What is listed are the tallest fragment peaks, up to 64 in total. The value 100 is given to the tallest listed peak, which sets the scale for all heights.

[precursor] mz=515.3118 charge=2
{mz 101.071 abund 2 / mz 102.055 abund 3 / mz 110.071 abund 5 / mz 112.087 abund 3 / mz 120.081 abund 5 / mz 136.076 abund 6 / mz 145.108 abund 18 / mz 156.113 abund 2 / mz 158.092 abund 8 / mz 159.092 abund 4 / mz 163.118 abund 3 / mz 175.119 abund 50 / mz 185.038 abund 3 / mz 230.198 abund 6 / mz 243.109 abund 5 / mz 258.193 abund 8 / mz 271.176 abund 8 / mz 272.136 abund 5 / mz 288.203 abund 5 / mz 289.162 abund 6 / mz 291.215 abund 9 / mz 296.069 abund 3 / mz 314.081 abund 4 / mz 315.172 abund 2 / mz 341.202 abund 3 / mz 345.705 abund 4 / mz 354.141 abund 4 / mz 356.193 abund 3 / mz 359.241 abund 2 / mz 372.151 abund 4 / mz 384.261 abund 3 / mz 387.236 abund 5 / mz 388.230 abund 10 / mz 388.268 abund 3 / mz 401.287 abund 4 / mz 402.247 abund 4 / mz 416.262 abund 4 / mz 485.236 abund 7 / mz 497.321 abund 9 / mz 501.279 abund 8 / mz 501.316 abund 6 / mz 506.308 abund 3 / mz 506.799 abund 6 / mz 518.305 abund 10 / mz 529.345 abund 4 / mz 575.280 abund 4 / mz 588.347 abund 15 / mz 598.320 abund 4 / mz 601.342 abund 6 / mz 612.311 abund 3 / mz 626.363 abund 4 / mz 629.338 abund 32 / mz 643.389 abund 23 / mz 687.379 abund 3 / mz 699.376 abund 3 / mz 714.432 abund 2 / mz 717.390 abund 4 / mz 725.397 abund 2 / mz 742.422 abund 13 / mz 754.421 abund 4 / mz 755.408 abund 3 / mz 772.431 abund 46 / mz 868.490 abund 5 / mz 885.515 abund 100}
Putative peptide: [+144.1021]-LENQLLR
Estimated confidence: 99%
Formula: C42[13C]3H80N13[15N]O13
Theoretical neutral mass: 1028.6100 Da
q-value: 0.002
Order not shown by the fragments: none
Ion assignments: immonium Q = 101.07, immonium E = 102.06, immonium R-NH3 = 112.09, cleaved tag = 145.11, y1-NH3 = 158.09, y1 = 175.12, a1 = 230.20, int NQ = 243.11, b1 = 258.19, y2-NH3 = 271.18, y2 = 288.20, int ENQ-H2O = 354.14, int NQL = 356.19, a2 = 359.24, int ENQ = 372.15, y3-NH3 = 384.26, b2 = 387.24, y3 = 401.29, int ENQL = 485.24, b3 = 501.28, precursor-H2O 2+ = 506.31, precursor-NH3 2+ = 506.80, y4 = 529.35, a4 = 601.34, b4-NH3 = 612.31, y5-NH3 = 626.36, b4 = 629.34, y5 = 643.39, b5-NH3 = 725.40, b5 = 742.42, y6-H2O = 754.42, y6-NH3 = 755.41, y6 = 772.43

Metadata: The sample originates from Mus musculus. Digested with trypsin. For these measurements the instrument was Q Exactive.